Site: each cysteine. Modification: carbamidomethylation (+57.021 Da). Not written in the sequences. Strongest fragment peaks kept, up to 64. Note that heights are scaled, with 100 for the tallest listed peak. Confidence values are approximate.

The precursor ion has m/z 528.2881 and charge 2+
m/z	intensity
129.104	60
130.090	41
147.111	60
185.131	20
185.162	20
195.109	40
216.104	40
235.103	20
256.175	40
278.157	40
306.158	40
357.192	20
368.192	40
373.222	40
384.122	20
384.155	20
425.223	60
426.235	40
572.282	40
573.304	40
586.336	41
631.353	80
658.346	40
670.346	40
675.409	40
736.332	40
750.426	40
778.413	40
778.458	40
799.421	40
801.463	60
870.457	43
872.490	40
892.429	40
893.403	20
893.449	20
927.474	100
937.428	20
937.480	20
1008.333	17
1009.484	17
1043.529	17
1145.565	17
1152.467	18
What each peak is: y(1) +K 147.111, y(2) +M 278.157, y(3) +F 425.223, y(4) +F 572.282, y(6) +VQ 799.421, y(7) +A 870.457, y(8) +G 927.474, b(6) 631.353, b(7) +F 778.413, b(8)-NH3 892.429, a(7) 750.426
Likeliest peptide: KGAVQFFMK (confidence 99%)
Modifications: none; Calculated monoisotopic mass: 1054.5634 Da; Intensity explained: 36%; Bonds covered: 7 of 8; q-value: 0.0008; Species: Cicer arietinum; Precursor neutral mass: 1054.562 Da

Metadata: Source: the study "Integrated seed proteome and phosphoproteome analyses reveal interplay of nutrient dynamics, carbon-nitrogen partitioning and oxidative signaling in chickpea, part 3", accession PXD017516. Material from Cicer arietinum was analysed. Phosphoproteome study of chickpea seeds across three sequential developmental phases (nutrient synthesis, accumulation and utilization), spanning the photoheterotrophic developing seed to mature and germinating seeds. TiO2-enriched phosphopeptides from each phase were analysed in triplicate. Proteolysis: trypsin. MS used: TripleTOF 6600.